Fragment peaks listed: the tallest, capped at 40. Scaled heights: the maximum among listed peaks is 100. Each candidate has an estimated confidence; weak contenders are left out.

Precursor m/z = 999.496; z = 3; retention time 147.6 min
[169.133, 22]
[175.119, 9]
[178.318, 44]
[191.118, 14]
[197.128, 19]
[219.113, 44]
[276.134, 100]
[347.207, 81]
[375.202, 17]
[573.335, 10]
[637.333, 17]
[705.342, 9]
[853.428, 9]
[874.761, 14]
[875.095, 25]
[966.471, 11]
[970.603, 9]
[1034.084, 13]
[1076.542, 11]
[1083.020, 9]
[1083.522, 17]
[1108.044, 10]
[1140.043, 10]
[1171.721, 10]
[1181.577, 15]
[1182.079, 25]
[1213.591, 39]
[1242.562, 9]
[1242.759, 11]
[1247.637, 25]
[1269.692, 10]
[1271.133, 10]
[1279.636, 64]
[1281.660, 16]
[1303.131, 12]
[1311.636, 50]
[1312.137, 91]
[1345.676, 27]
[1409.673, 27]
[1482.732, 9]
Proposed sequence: FAGVPVFNGLTAEFHPTQM(+15.99)IADTLTM(+15.99)R
How sure: high
Other contenders: none found
Formula: C134H206N34O40S2
Theoretical neutral mass: 2995.4572 Da
Matched intensity: 64%
Bonds covered: 9 of 26
Precursor neutral mass: 2995.466 Da
Ions assigned: 175.119 -> y1, 637.333 -> y5, 1083.522 -> y9, 1409.673 -> y12, 705.342 -> y12++, 1083.020 -> y19++, 1140.043 -> y20++, 1311.636 -> y23++, 219.113 -> b2, 276.134 -> b3, 375.202 -> b4, 573.335 -> y5-CH4SO, 1345.676 -> y12-CH4SO, 1482.732 -> y13-CH4SO, 1108.044 -> y20-CH4SO++, 1279.636 -> y23-CH4SO++, 1303.131 -> y23-NH3++, 191.118 -> a2, 347.207 -> a4, 1312.137 -> y23++ isotope

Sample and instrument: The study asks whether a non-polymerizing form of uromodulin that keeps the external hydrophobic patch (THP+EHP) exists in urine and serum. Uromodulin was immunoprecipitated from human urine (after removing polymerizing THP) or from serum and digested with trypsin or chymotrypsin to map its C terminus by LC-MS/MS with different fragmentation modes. Recorded for this sample: organism: Homo sapiens; method: Orbitrap Fusion Lumos, trypsin digest, EThcD. The protease here was trypsin. Fragmentation: HCD.